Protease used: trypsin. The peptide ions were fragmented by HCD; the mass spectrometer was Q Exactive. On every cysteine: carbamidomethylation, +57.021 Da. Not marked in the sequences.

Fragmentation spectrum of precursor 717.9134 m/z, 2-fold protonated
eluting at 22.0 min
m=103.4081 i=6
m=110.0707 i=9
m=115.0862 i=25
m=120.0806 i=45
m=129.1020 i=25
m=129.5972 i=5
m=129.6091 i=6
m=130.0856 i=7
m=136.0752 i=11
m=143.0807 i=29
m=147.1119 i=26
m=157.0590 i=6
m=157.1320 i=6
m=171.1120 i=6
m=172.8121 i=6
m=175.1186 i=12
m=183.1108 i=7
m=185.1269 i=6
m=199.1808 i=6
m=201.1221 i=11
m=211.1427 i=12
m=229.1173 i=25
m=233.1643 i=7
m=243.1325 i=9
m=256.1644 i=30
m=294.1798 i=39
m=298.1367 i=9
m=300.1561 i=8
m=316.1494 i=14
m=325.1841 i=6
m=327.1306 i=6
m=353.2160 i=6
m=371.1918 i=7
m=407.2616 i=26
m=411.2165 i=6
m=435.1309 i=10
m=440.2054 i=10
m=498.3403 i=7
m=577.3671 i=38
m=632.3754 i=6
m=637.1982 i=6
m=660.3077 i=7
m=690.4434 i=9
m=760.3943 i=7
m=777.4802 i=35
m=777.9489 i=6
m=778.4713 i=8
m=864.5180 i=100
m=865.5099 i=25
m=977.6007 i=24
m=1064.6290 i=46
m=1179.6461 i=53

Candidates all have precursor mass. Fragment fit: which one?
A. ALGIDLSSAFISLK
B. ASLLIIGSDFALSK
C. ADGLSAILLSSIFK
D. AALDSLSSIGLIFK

D
How many b and y ions match? 2 for A, 1 for B, 3 for C and 13 for D.

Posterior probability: 99%
Fragment ions: a2 115.0862, imm. F 120.0806, y1-18 129.1020, y1-17 130.0856, b2 143.0807, y1 147.1119, int(AL-28) 157.1320, int(IG) 171.1120, int(SL-18) 183.1108, int(AL) 185.1269, int(SL) 201.1221, int(LD) 229.1173, b3 256.1644, y2 294.1798, int(LDS-18) 298.1367, int(ALD) 300.1561, int(LDS) 316.1494, b4 371.1918, y3 407.2616, b5-18 440.2054, y5 577.3671, y6 690.4434, y7 777.4802, y8 864.5180, y9 977.6007, y10 1064.6290, y11 1179.6461